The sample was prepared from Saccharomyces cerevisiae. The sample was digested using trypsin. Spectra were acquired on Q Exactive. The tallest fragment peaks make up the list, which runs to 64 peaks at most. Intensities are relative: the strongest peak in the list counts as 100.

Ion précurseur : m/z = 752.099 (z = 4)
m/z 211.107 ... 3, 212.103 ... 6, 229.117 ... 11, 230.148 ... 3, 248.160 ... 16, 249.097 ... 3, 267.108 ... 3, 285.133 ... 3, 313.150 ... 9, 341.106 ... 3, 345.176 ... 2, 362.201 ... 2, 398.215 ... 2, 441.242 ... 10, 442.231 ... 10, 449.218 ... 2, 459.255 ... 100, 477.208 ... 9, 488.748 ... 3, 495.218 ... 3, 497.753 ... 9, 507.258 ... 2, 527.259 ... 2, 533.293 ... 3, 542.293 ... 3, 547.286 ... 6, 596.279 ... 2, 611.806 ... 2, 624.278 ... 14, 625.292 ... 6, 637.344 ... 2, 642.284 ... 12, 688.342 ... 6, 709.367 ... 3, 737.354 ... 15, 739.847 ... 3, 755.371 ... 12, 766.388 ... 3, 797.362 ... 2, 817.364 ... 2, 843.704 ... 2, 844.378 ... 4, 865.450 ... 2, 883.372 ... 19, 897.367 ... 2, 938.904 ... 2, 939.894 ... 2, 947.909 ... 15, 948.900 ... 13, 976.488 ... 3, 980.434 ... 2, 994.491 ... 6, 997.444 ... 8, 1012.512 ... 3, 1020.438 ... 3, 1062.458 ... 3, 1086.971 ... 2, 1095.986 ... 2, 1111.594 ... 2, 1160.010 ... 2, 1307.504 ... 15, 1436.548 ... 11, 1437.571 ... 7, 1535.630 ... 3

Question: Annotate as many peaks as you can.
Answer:
mz,ion
211.107,b2-H2O
212.103,internal-PN
229.117,b2
230.148,y2-H2O
248.160,y2
249.097,internal-EH-H2O
267.108,internal-EH
285.133,internal-HF
313.150,internal-PNT
345.176,y3-NH3
362.201,y3
398.215,internal-HFI
441.242,y4-H2O
442.231,b7 2+
459.255,y4
477.208,b4-H2O
495.218,b4
497.753,b8-H2O 2+
527.259,internal-EHFI
547.286,b9-H2O 2+
611.806,b10-H2O 2+
624.278,b5-H2O
642.284,b5
737.354,b6-H2O
739.847,y12 2+
755.371,b6
797.362,y13 2+
817.364,y7
865.450,b7-H2O
883.372,y15 2+
938.904,y16-H2O 2+
947.909,y16 2+
980.434,y8
994.491,b8-H2O
997.444,y17 2+
1012.512,b8
1111.594,b9

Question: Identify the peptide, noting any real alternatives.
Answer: EVEHFIKEVEGDDNDRIYENDPNTK, probability 99%

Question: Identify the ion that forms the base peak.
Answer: It is y4 at m/z 459.255: the last 4 residues (PNTK), charge 1+.

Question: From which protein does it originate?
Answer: Delta(7)-sterol 5(6)-desaturase ERG3 (ERG3, P32353), residues 338 to 362.

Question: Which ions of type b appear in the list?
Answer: b2, b4, b5, b6, b7, b8 and b9.